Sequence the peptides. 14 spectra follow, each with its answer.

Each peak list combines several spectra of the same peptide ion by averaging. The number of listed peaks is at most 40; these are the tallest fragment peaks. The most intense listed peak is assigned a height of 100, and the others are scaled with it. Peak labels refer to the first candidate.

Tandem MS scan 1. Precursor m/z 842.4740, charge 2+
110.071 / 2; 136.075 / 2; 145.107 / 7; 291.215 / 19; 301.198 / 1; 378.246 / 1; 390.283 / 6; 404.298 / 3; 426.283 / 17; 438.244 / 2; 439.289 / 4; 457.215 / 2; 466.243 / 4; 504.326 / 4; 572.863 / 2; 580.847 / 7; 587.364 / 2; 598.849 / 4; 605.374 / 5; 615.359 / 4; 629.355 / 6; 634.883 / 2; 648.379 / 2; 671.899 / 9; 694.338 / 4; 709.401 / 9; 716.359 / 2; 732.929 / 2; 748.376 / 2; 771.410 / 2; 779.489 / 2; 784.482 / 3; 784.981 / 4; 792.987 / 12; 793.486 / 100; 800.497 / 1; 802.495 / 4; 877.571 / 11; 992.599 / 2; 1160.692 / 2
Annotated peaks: 291.215 is y1; 390.283 is y2; 504.326 is y3; 605.374 is y4; 877.571 is y5; 439.289 is y5++; 992.599 is y6; 1160.692 is y8; 580.847 is y8++; 587.364 is y4-H2O; 615.359 is y9-H3PO4++; 671.899 is y10-H3PO4++; 426.283 is b3-H3PO4; 709.401 is b6-H3PO4; 598.849 is b9-H3PO4++; 648.379 is b10-H3PO4++; 793.486 is precursor-H3PO4++; 771.410 is int. PADK[iTRAQ4plex]TN; 145.107 is tag ion
Suggested sequence: [iTRAQ4plex]-VLS[Phospho]PADK[iTRAQ4plex]TNVK[iTRAQ4plex]
Reliability: 99%
Other candidates: none found
Calculated mass: 1682.9334 Da

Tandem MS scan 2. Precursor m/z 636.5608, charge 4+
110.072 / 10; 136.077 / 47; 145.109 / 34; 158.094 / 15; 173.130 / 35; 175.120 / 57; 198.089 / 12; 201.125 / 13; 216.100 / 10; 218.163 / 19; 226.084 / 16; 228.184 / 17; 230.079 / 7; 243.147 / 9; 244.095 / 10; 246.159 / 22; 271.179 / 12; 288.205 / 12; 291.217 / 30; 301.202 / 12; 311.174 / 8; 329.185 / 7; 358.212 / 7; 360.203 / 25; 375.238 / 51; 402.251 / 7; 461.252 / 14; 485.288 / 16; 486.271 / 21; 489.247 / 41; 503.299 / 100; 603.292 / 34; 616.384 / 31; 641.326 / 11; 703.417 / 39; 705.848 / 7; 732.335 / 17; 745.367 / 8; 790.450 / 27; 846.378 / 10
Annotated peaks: 175.120 is y1; 288.205 is y2; 375.238 is y3; 503.299 is y4; 616.384 is y5; 703.417 is y6; 790.450 is y7; 246.159 is b1; 360.203 is b2; 489.247 is b3; 603.292 is b4; 732.335 is b5; 846.378 is b6; 641.326 is b8++; 705.848 is b9++; 158.094 is y1-NH3; 271.179 is y2-NH3; 358.212 is y3-NH3; 485.288 is y4-H2O; 486.271 is y4-NH3; 243.147 is y4-H2O++; 218.163 is a1; 461.252 is a3; 173.130 is int. SI-CO; 198.089 is int. QS-H2O; 201.125 is int. SI; 216.100 is int. QS; 226.084 is int. NE-H2O; 230.079 is int. ND; 244.095 is int. NE; 311.174 is int. SIQ-H2O; 329.185 is int. SIQ; 402.251 is int. K[iTRAQ4plex]E; 136.077 is imm Y; 145.109 is tag ion
Suggested sequence: [iTRAQ4plex]-TNENENYK[iTRAQ4plex]ENNDSSIQSIR
Reliability: 99%
Other candidates: none found
Calculated mass: 2542.2139 Da

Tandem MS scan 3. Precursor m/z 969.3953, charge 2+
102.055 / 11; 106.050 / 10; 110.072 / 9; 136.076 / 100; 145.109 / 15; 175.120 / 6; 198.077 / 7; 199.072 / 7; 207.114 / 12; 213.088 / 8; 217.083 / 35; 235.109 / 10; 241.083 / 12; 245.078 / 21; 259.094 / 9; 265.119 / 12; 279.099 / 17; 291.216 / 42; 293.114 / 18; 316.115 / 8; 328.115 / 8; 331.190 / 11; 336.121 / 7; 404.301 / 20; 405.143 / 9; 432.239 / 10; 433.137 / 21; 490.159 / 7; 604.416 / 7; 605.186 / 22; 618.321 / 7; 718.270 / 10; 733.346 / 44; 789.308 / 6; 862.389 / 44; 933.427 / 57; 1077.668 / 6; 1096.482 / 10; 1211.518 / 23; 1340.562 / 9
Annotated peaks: 106.050 is y1; 331.190 is b1; 432.239 is b2; 618.321 is b3; 733.346 is b4; 862.389 is b5; 933.427 is b6; 1096.482 is b7; 1211.518 is b8; 1340.562 is b9; 217.083 is y2-H2O; 207.114 is int. AY-CO; 235.109 is int. AY; 241.083 is int. EE-H2O; 245.078 is int. DE; 259.094 is int. EE; 265.119 is int. YE-CO; 279.099 is int. YD; 293.114 is int. YE; 316.115 is int. DEA; 102.055 is imm E; 136.076 is imm Y; 145.109 is tag ion
Suggested sequence: [iTRAQ4plex]-WTWDEAYDEAYEES
Reliability: 99%
Other candidates: none found
Calculated mass: 1936.7761 Da

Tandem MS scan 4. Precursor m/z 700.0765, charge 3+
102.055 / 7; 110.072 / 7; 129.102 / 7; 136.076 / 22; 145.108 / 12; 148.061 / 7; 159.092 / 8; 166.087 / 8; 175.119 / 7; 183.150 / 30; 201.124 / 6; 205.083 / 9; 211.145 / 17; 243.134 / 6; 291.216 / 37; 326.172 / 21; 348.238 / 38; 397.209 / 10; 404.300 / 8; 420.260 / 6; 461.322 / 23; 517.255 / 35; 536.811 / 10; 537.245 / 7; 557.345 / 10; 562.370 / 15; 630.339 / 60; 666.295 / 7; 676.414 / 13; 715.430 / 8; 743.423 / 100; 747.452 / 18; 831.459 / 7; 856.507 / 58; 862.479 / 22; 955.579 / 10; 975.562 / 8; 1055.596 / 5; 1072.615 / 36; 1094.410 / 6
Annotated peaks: 291.216 is y1; 348.238 is y2; 461.322 is y3; 562.370 is y4; 676.414 is y5; 747.452 is y6; 862.479 is y7; 975.562 is y8; 1072.615 is y9; 536.811 is y9++; 517.255 is b3; 630.339 is b4; 743.423 is b5; 856.507 is b6; 955.579 is b7; 1055.596 is y9-NH3; 715.430 is a5; 183.150 is int. PL-CO; 211.145 is int. PL; 326.172 is int. PLD; 397.209 is int. APLD; 159.092 is imm W; 145.108 is tag ion
Suggested sequence: [iTRAQ4plex]-WADLLLVAPLDANTLGK[iTRAQ4plex]
Reliability: 99%
Other candidates: none found
Calculated mass: 2097.2078 Da

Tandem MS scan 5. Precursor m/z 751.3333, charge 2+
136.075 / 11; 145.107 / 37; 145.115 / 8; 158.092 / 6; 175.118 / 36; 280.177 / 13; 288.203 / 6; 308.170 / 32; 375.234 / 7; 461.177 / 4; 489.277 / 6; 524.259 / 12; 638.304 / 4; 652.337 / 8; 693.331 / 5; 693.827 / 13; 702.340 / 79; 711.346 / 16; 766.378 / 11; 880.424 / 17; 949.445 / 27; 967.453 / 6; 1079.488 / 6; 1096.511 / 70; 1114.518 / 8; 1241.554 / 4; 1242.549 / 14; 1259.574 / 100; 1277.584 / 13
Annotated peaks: 175.118 is y1; 288.203 is y2; 375.234 is y3; 489.277 is y4; 652.337 is y5; 766.378 is y6; 880.424 is y7; 308.170 is b1; 158.092 is y1-NH3; 949.445 is y8-H3PO4; 1096.511 is y9-H3PO4; 524.259 is b3-H3PO4; 638.304 is b4-H3PO4; 280.177 is a1; 702.340 is precursor-H3PO4++; 136.075 is imm Y; 145.107 is tag ion
Suggested sequence: [iTRAQ4plex]-YFS[Phospho]NNYNSLR
Reliability: 99%
Other candidates: none found
Calculated mass: 1500.6520 Da

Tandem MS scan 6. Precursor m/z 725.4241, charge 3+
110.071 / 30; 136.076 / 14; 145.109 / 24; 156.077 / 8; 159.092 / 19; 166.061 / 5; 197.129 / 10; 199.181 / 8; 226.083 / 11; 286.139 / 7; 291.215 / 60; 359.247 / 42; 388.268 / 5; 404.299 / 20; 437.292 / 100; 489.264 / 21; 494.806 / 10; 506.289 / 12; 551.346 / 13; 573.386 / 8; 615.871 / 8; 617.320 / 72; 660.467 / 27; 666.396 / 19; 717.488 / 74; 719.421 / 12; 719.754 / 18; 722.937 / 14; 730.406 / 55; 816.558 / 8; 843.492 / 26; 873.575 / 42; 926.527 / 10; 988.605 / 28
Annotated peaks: 291.215 is y1; 660.467 is y3; 717.488 is y4; 359.247 is y4++; 816.558 is y5; 873.575 is y6; 437.292 is y6++; 988.605 is y7; 494.806 is y7++; 551.346 is y8++; 615.871 is y9++; 666.396 is y10++; 722.937 is y11++; 489.264 is b3; 617.320 is b4; 730.406 is b5; 843.492 is b6; 926.527 is b7-H2O; 719.421 is precursor-H2O+++; 719.754 is precursor-NH3+++; 286.139 is int. IDG; 145.109 is tag ion
Suggested sequence: [iTRAQ4plex]-VMNQLLTEIDGVGPK[iTRAQ4plex]K[iTRAQ4plex]
Reliability: 99%
Other candidates: none found
Calculated mass: 2173.2506 Da

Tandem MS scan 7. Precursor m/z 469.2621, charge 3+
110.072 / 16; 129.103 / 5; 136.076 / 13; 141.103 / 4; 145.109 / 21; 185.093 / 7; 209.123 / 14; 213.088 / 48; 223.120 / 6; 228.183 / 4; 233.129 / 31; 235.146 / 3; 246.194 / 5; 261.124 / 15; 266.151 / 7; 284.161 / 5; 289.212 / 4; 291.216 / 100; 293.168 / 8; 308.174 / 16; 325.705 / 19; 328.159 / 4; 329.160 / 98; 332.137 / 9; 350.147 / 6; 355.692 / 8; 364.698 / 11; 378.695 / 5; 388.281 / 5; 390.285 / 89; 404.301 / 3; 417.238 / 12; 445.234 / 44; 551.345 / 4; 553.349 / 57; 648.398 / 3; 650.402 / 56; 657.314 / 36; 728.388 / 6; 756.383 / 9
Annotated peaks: 291.216 is y1; 390.285 is y2; 553.349 is y3; 650.402 is y4; 325.705 is y4++; 308.174 is b1; 445.234 is b2; 223.120 is b2++; 657.314 is b4; 329.160 is b4++; 756.383 is b5; 378.695 is b5++; 417.238 is a2; 728.388 is a5; 185.093 is int. PD-CO; 213.088 is int. PD; 233.129 is int. PY-CO; 261.124 is int. PY; 350.147 is int. HPD; 110.072 is imm H; 136.076 is imm Y; 145.109 is tag ion
Suggested sequence: [iTRAQ4plex]-YHPDVPYVK[iTRAQ4plex]
Reliability: 99%
Other candidates: none found
Calculated mass: 1404.7645 Da

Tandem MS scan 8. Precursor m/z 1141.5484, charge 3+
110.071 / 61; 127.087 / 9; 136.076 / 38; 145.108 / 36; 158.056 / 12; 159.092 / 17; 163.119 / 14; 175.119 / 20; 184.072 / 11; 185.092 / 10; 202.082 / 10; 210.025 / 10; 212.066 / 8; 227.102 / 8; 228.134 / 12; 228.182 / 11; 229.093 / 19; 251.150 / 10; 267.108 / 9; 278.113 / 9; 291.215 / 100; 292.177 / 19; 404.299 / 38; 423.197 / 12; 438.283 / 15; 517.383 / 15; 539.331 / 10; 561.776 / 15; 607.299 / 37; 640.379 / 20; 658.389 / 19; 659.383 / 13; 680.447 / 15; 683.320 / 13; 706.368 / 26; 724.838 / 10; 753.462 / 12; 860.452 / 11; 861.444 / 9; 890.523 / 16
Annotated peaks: 291.215 is y1; 438.283 is y2; 539.331 is y3; 640.379 is y4; 753.462 is y5; 890.523 is y6; 659.383 is y10++; 561.776 is b7-H3PO4++; 683.320 is b9-H3PO4++; 184.072 is int. SN-H2O; 202.082 is int. SN; 227.102 is int. EP; 228.134 is int. NL; 251.150 is int. IH; 110.071 is imm H; 136.076 is imm Y; 159.092 is imm W; 145.108 is tag ion
Suggested sequence: [iTRAQ4plex]-WK[iTRAQ4plex]GYS[Phospho]DDENTWEPESNLIHLTTFK[iTRAQ4plex]
Reliability: 85%
Other candidates: none found
Calculated mass: 3421.6233 Da

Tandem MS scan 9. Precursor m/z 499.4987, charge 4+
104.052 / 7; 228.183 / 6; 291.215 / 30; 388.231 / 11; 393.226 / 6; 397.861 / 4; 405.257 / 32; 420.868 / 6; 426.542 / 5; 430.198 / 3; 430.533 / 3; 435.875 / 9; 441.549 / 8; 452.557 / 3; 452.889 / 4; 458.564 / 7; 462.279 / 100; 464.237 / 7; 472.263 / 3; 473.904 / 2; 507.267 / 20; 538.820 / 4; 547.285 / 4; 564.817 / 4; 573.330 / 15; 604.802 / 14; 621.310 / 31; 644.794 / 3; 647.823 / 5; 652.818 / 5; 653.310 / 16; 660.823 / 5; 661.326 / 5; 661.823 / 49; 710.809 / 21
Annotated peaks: 291.215 is y1; 405.257 is y2; 462.279 is y3; 538.820 is y7++; 393.226 is b2; 507.267 is b3; 621.310 is b4; 710.809 is b9++; 388.231 is y2-NH3; 573.330 is y8-H3PO4++; 547.285 is b7-H3PO4++; 604.802 is b8-H3PO4++; 661.823 is b9-H3PO4++; 104.052 is imm M
Suggested sequence: [iTRAQ4plex]-TFNNMS[Phospho]K[iTRAQ4plex]DNIGNK[iTRAQ4plex]
Reliability: 99%
Other candidates: none found
Calculated mass: 1993.9658 Da

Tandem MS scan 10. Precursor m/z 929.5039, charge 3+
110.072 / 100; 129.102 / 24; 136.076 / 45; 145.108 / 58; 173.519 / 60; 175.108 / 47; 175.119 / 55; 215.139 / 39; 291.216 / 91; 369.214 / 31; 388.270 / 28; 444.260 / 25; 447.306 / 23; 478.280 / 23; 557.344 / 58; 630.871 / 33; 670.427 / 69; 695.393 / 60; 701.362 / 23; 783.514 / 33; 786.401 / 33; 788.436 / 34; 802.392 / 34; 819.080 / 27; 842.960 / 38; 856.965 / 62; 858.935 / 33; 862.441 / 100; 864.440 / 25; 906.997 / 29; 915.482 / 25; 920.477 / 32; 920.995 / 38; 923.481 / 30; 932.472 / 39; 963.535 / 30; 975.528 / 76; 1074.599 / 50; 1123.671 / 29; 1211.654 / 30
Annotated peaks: 175.119 is y1; 862.441 is y7; 975.528 is y8; 1074.599 is y9; 1211.654 is y10; 1123.671 is b9; 630.871 is b10++; 695.393 is b11++; 788.436 is b12++; 856.965 is b13++; 110.072 is imm H; 145.108 is tag ion
Suggested sequence: [iTRAQ4plex]-TRPAQVLVNHEWHVLPQESVFR
Reliability: 90%
Other candidates: none found
Calculated mass: 2785.4898 Da

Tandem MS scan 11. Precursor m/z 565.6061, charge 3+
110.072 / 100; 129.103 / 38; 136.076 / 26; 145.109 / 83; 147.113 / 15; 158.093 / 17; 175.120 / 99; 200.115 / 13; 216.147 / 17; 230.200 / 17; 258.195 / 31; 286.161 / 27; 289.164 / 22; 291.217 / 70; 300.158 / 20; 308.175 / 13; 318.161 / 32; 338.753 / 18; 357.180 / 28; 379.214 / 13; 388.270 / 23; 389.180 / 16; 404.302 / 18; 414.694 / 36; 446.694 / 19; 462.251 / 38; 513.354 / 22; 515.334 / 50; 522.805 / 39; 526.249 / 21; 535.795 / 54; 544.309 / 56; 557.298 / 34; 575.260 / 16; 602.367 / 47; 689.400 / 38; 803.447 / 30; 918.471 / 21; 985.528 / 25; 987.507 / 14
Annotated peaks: 175.120 is y1; 515.334 is y5; 602.367 is y6; 689.400 is y7; 803.447 is y8; 918.471 is y9; 308.175 is b1; 379.214 is b2; 526.249 is b3; 389.180 is b5++; 446.694 is b6++; 158.093 is y1-NH3; 462.251 is b3-CH4SO; 110.072 is imm H; 136.076 is imm Y; 145.109 is tag ion
Suggested sequence: [iTRAQ4plex]-YAM[Oxidation]HNDNSSGGLIR
Reliability: 99%
Other candidates: none found
Calculated mass: 1693.7964 Da

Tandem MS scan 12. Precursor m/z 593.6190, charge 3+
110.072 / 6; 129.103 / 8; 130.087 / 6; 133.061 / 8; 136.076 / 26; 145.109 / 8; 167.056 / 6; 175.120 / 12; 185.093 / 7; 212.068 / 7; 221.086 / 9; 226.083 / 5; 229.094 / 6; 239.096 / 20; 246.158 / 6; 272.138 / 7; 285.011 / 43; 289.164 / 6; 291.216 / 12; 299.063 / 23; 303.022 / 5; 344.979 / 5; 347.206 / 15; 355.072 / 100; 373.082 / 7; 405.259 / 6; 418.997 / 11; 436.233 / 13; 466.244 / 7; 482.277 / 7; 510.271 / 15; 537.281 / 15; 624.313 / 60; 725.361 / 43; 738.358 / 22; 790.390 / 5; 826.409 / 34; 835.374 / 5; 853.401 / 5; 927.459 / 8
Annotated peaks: 175.120 is y1; 289.164 is y2; 436.233 is y3; 537.281 is y4; 725.361 is y6; 826.409 is y7; 927.459 is y8; 246.158 is b1; 347.206 is b2; 510.271 is b3; 624.313 is b4; 738.358 is b5; 272.138 is y2-NH3; 835.374 is b6-NH3; 482.277 is a3; 229.094 is int. NN; 136.076 is imm Y; 145.109 is tag ion
Suggested sequence: [iTRAQ4plex]-TTYNNNTTTSTFNR
Reliability: 99%
Other candidates: none found
Calculated mass: 1777.8353 Da

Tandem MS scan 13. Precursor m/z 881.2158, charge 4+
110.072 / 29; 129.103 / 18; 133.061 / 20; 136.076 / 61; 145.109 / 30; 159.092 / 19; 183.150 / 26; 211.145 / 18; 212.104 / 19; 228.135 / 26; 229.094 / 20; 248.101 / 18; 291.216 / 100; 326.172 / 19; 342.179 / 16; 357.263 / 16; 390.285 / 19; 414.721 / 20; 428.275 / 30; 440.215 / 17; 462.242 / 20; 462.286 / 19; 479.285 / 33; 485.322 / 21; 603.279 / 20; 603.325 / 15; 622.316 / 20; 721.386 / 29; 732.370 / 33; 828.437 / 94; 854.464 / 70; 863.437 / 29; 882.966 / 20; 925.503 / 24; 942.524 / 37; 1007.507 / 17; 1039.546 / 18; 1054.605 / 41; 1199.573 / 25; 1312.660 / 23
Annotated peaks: 291.216 is y1; 428.275 is y2; 854.464 is y6; 925.503 is y7; 1039.546 is y8; 1199.573 is y9; 1312.660 is y10; 1007.507 is y16++; 357.263 is b2; 485.322 is b3; 828.437 is b6; 1054.605 is b8; 183.150 is int. LP-CO; 211.145 is int. LP; 228.135 is int. LN; 229.094 is int. NN; 326.172 is int. PID; 342.179 is int. LNN; 440.215 is int. PIDN; 603.279 is int. PIDNY; 110.072 is imm H; 136.076 is imm Y; 145.109 is tag ion
Suggested sequence: [iTRAQ4plex]-VLQNNDILLNNLPIDNYVLC[Carbamidomethyl]NAPSNQHK[iTRAQ4plex]
Reliability: 90%
Other candidates: none found
Calculated mass: 3520.8340 Da

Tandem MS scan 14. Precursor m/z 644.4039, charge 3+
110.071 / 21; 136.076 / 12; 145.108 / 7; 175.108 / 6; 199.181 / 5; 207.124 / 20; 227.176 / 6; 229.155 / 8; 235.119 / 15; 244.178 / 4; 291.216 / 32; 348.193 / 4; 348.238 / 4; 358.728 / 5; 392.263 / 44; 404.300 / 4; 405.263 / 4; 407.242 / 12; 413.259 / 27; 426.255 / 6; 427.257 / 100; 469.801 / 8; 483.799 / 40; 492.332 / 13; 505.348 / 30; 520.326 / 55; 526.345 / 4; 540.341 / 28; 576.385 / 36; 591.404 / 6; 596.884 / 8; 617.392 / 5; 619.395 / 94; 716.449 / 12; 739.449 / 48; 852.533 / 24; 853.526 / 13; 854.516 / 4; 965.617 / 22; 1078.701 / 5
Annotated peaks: 291.216 is y1; 392.263 is y2; 505.348 is y3; 576.385 is y4; 739.449 is y5; 852.533 is y6; 965.617 is y7; 1078.701 is y8; 244.178 is b1; 407.242 is b2; 520.326 is b3; 619.395 is b4; 716.449 is b5; 427.257 is b6++; 483.799 is b7++; 540.341 is b8++; 596.884 is b9++; 492.332 is a3; 591.404 is a4; 199.181 is int. IL-CO; 207.124 is int. PH-CO; 227.176 is int. IL; 235.119 is int. PH; 348.193 is int. IYA; 110.071 is imm H; 136.076 is imm Y; 145.108 is tag ion; 853.526 is y6 M+1; 854.516 is y6 M+2
Suggested sequence: [iTRAQ4plex]-VYLVPHILIYALTK[iTRAQ4plex]
Reliability: 99%
Other candidates: none found
Calculated mass: 1930.1899 Da

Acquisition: Species of origin: Plasmodium falciparum. Ion dissociation was performed by HCD.